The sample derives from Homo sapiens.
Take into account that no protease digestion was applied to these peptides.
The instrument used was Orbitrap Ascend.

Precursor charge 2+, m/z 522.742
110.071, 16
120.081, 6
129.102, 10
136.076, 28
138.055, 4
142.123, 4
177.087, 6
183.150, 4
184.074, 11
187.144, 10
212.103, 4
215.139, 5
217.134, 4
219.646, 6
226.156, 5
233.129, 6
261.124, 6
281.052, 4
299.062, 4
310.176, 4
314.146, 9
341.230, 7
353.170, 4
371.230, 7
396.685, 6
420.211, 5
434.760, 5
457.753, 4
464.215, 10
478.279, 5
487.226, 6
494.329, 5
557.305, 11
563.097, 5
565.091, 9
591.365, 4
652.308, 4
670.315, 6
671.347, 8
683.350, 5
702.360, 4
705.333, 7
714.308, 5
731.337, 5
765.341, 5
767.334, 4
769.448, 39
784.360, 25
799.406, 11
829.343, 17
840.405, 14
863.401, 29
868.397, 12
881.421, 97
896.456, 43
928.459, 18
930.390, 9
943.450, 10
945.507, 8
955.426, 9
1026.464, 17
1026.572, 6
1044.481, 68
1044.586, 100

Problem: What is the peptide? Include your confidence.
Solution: YPNENLHSA
Chance of being right: 99%

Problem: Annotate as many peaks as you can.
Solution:
110.07	imm(H)
136.08	imm(Y)
177.09	y2+
233.13	a2+
261.12	b2+
314.15	y3+
652.31	y6-H2O+
670.32	y6+
705.33	PNENLH internal
714.31	b6-NH3+
731.34	b6+
767.33	y7-NH3+
784.36	y7+
840.41	a7+
863.40	y8-H2O+
868.40	b7+
881.42	y8+
955.43	b8+
1044.48	p+

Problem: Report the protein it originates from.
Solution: von Willebrand factor A domain-containing protein 8 (VWA8, A3KMH1), residues 672 to 680.

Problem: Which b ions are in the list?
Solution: b2, b6, b7 and b8.